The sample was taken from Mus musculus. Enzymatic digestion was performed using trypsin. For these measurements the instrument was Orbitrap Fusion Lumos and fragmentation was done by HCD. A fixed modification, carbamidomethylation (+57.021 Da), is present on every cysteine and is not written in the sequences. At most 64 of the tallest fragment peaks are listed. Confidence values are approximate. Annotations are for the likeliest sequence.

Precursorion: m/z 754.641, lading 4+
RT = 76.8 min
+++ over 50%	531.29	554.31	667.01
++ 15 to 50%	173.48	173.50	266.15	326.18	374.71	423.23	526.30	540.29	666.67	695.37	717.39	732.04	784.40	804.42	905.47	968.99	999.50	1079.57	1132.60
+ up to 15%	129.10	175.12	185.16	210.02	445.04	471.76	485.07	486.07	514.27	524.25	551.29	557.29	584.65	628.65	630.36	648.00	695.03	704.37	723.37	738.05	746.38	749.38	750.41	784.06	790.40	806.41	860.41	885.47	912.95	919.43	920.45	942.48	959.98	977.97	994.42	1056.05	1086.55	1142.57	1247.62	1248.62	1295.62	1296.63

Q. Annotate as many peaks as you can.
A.
  175.12 y1
  266.15 y5^2
  326.18 b6^2
  374.71 b7^2
  423.23 b8^2
  471.76 b9^2
  531.29 y5
  540.29 b10^2
  554.31 b5
  557.29 b16^3
  628.65 b18^3
  630.36 y6
  666.67 b20^3
  667.01 b20^3 13C
  704.37 b21^3
  717.39 y7
  738.05 b22^3
  784.40 y16-17^2
  804.42 y8
  905.47 y9
  942.48 b18^2
  959.98 y20-18^2
  968.99 y20^2
  999.50 b20^2
  1056.05 b21^2
  1079.57 b10
  1132.60 y12
  1247.62 y13
  1248.62 y13 13C

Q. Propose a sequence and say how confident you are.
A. NRPSVPPPPHPPGTHTVDGGLTSSVPTASR
Confidence in the match: 0.99

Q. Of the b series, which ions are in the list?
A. b5, b6, b7, b8, b9, b10, b16, b18, b20, b21 and b22.

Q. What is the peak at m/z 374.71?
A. m/z 374.71: b7^2, the first 7 residues (NRPSVPP), charge 2+.